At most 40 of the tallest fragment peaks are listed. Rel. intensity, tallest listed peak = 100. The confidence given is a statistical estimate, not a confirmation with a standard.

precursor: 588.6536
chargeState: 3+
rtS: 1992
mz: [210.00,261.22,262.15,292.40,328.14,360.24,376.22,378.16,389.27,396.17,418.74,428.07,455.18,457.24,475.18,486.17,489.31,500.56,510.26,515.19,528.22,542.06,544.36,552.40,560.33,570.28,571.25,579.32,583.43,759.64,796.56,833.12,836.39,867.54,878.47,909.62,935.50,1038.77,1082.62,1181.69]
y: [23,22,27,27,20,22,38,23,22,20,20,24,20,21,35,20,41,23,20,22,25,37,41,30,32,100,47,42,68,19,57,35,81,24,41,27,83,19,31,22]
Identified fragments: 486.17 is y4 | 583.43 is y5 | 292.40 is y5(2+) | 796.56 is y8 | 909.62 is y9 | 455.18 is y9(2+) | 1038.77 is y10 | 759.64 is y14(2+) | 833.12 is y15(2+) | 1082.62 is b10 | 542.06 is b10(2+) | 1181.69 is b11
Best hit: VM[+15.9949]NDLHEIGGVPVVLR (confidence 99%)
Modifications: oxidation on M2 | Formula: C77H130N22O23S | Mass error: -0.6 ppm | Matched intensity: 28% | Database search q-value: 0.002 | Observed mass: 1762.939 Da | Order not fixed by the main ion series: N3-H6, V13-R16

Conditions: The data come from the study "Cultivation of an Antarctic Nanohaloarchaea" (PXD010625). Sample conditions: run type: fraction series; organism: Candidatus Nanohaloarchaeum antarcticus with Halorubrum lacusprofundi (enrichment co-culture); material: cells (whole cell protein extract); extract: SDS-PAGE gel slice, in-gel trypsin digest; fraction: gel slice 175-315 kDa. Digested with trypsin. Instrument: Orbitrap Fusion Lumos. The fragment scans are low resolution (about ±0.5 m/z).